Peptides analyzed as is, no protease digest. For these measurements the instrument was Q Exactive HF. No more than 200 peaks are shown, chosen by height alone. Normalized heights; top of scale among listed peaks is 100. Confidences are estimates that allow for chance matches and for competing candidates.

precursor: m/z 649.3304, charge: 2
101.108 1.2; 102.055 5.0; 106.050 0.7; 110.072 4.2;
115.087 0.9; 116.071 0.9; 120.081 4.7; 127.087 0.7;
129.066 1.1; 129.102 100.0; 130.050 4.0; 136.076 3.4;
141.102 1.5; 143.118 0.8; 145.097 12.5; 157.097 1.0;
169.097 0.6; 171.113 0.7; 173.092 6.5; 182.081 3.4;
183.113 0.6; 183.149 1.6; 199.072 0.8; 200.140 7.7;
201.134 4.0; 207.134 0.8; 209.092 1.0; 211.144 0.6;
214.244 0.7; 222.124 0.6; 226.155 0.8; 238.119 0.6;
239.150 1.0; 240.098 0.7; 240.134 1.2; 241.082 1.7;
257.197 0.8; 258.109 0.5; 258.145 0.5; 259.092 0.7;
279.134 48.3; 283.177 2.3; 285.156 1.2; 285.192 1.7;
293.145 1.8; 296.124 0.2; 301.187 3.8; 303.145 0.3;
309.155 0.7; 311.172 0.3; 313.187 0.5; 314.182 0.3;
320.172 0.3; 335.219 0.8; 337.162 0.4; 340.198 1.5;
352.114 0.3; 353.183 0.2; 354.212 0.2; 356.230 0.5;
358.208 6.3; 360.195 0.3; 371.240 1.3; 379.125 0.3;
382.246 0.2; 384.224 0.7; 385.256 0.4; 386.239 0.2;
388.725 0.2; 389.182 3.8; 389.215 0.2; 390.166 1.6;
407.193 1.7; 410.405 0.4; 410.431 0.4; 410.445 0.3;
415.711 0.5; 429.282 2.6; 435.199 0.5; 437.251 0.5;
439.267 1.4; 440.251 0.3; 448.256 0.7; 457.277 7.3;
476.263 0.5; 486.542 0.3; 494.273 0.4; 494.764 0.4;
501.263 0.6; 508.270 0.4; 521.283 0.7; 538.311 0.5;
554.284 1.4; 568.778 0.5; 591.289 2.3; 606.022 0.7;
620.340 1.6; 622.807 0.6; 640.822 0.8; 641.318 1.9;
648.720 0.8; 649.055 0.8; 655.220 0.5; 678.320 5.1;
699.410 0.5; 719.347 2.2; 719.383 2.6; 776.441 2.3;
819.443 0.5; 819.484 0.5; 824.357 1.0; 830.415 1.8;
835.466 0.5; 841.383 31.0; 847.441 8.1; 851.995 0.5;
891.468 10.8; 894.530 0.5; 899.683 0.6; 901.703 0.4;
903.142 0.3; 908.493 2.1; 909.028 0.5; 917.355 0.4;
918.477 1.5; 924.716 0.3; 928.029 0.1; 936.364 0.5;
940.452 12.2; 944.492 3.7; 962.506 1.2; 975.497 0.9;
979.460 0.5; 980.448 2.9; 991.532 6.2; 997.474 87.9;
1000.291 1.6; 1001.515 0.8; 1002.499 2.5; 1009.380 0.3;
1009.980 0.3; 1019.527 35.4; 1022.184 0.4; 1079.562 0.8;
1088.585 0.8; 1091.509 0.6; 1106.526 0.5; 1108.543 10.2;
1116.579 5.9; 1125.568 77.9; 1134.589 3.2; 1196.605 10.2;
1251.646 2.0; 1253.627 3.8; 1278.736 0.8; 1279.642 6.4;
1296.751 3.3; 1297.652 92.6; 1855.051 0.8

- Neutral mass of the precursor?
  1296.646 Da, obtained as 2 × (m/z − 1.00728).

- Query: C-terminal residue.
  Tyrosine [Y].

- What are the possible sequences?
  TAKGVYRDQPY - 0.99

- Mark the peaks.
  * 182.081 = y1
* 279.134 = y2
* 407.193 = y3
* 678.320 = y5
* 841.383 = y6
* 940.452 = y7
* 997.474 = y8
* 1125.568 = y9
* 1196.605 = y10
* 173.092 = b2
* 301.187 = b3
* 358.208 = b4
* 457.277 = b5
* 620.340 = b6
* 776.441 = b7
* 388.725 = b7^2
* 891.468 = b8
* 1019.527 = b9
* 1116.579 = b10
* 389.182 = y3-H2O
* 390.166 = y3-NH3
* 824.357 = y6-NH3
* 979.460 = y8-H2O
* 980.448 = y8-NH3
* 1108.543 = y9-NH3
* 554.284 = y9-H2O^2
* 283.177 = b3-H2O
* 340.198 = b4-H2O
* 439.267 = b5-H2O
* 440.251 = b5-NH3
* 1001.515 = b9-H2O
* 1002.499 = b9-NH3
* 501.263 = b9-H2O^2
* 145.097 = a2
* 429.282 = a5
* 991.532 = a9
* 1088.585 = a10
* 640.822 = precursor-NH3^2
* 1297.652 = precursor
* 129.102 = int GV-CO
* 157.097 = int GV
* 200.140 = int AK
* 285.192 = int KGV
* 320.172 = int YR
* 356.230 = int AKGV
* 435.199 = int YRD
* 448.256 = int KGVY
* 476.263 = int GVYR
* 101.108 = Imm-K
* 136.076 = Imm-Y

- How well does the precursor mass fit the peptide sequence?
  The theoretical value, m/z 649.3304, yields a relative error of 0.0 ppm.

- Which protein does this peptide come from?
  KH domain-containing, RNA-binding, signal transduction-associated protein 3 (KHDRBS3, O75525, Homo sapiens), residues 333 to 343.

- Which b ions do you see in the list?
  b2, b3, b4, b5, b6, b7, b8, b9 and b10.

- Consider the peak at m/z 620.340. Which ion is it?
  m/z 620.340 is identified as b6, representing the first 6 residues (TAKGVY), charge 1+.